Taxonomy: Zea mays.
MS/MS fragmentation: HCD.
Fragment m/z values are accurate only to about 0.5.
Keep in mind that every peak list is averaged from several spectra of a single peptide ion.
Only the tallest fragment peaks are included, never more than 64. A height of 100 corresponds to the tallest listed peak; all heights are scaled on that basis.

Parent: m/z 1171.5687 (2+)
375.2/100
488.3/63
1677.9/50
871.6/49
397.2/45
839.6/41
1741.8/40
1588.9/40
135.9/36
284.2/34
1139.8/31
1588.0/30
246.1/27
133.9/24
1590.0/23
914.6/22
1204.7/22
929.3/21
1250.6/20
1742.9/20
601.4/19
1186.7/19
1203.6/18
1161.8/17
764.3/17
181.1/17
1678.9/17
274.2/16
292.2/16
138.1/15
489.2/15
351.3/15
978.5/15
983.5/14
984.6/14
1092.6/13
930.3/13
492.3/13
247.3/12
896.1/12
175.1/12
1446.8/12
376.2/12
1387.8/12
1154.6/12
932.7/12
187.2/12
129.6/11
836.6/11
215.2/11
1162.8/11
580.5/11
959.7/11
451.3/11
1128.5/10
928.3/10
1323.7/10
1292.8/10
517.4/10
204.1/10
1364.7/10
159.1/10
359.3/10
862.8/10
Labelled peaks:
| m/z | ion |
|---|---|
| 187.2 | a2 |
| 215.2 | b2 |
| 351.3 | y3 |
| 375.2 | b3 |
| 376.2 | b3 iso1 |
| 488.3 | b4 |
| 489.2 | b4 iso1 |
| 601.4 | b5 |
| 871.6 | y18++ |
| 978.5 | y10 |
| 1092.6 | b10 or y11 |
| 1250.6 | y13 or b12 |
| 1364.7 | b13 |
| 1387.8 | y14 |
| 1741.8 | y18 |
| 1742.9 | y18 iso1 |
Peptide matches:
* DVC(+57.02)IIPVSAHGTNPASAAMVGM(+15.99)K (65%)
* DVC(+57.02)IIPVSAHGTNPASAAM(+15.99)VGMK (25%)